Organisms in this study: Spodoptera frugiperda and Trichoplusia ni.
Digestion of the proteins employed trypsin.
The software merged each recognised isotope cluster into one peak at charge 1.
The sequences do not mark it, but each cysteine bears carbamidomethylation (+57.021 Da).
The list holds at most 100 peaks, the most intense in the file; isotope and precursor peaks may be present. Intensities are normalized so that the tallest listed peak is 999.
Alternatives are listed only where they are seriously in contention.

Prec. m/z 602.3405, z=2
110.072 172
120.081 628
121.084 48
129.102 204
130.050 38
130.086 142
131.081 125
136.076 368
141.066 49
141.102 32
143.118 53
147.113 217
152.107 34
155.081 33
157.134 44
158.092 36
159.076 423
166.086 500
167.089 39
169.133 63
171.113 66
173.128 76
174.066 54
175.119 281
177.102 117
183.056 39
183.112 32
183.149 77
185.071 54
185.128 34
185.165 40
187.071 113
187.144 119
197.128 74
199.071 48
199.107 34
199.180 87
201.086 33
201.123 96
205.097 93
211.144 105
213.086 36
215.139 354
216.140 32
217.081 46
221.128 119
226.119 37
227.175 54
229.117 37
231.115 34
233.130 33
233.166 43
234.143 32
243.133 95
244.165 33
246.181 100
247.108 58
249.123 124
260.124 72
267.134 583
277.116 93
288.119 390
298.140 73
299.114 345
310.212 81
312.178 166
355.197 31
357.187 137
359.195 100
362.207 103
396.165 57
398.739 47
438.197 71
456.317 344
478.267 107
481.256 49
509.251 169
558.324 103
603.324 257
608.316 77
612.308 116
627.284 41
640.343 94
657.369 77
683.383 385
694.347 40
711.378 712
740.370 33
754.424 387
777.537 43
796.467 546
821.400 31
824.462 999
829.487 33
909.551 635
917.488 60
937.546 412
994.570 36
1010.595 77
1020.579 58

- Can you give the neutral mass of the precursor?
  (m/z − 1.00728) × 2 = 1202.666 Da.

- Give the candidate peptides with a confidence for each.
  AERPTGVLLTF
Probability correct: 99%

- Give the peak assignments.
  120.08 (imm(F)); 121.08 (imm(F) 13C); 166.09 (y1); 167.09 (y1 13C); 201.09 (b2); 249.12 (y2-H2O); 267.13 (y2); 355.20 (int(PTGV)); 357.19 (b3); 362.21 (y3-H2O); 612.31 (b6); 683.38 (a7); 694.35 (b7-NH3); 711.38 (b7); 796.47 (a8); 824.46 (b8); 829.49 (y8-H2O); 909.55 (a9); 937.55 (b9); 1020.58 (b10-H2O)